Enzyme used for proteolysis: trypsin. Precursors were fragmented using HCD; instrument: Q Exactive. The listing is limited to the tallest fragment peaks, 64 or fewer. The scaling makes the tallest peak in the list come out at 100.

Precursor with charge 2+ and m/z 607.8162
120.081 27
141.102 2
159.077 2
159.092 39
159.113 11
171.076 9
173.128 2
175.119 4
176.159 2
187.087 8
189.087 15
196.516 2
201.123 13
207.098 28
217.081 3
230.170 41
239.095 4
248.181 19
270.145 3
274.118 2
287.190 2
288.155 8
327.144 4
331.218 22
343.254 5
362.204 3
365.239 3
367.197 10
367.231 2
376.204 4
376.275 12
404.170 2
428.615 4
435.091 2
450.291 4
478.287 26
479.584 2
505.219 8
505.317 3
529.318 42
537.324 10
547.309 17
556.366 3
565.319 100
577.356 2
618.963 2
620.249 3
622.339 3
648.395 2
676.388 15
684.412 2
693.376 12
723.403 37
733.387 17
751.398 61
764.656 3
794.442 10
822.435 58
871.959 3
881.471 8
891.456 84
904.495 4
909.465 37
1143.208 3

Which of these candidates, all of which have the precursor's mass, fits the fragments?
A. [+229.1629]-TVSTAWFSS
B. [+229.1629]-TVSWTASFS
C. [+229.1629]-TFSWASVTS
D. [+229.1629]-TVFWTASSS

C.

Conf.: 99%
Ions assigned: imm(F) = 120.081; internal AS = 159.077; imm(W) = 159.092; internal VT-CO = 173.128; y_2-H2O = 189.087; internal VT = 201.123; y_2 = 207.098; intact tag = 230.170; internal SW = 274.118; y_3-H2O = 288.155; b_1 = 331.218; a_2 = 450.291; b_2 = 478.287; a_3 = 537.324; b_3-H2O = 547.309; b_3 = 565.319; a_4 = 723.403; b_4-H2O = 733.387; b_4 = 751.398; a_5 = 794.442; b_5 = 822.435; a_6 = 881.471; b_6-H2O = 891.456; b_6 = 909.465